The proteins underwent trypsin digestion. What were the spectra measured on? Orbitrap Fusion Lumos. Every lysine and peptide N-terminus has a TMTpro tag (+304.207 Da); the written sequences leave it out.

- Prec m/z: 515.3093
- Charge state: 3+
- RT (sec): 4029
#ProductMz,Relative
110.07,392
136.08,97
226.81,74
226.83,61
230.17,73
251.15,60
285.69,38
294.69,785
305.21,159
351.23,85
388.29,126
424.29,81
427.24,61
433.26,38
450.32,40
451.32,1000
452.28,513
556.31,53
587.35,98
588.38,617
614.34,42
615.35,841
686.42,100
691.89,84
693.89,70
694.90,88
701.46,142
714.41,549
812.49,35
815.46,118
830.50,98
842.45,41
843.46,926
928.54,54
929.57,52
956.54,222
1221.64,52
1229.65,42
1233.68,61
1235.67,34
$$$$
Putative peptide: FYVELHK (prob. 0.99)
Modified residues: only the fixed ones; Matched intensity: 87%; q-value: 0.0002; Neutral mass: 1542.906 Da; Stretches of unproven order: none
Ion assignments: 110.07 immonium H, 136.08 immonium Y, 251.15 internal LH, 294.69 y2 2+, 305.21 intact tag, 351.23 y3 2+, 424.29 a1, 451.32 y1, 452.28 b1, 587.35 a2, 588.38 y2, 615.35 b2, 686.42 a3, 701.46 y3, 714.41 b3, 812.49 y4-H2O, 815.46 a4, 830.50 y4, 843.46 b4, 928.54 a5, 929.57 y5, 956.54 b5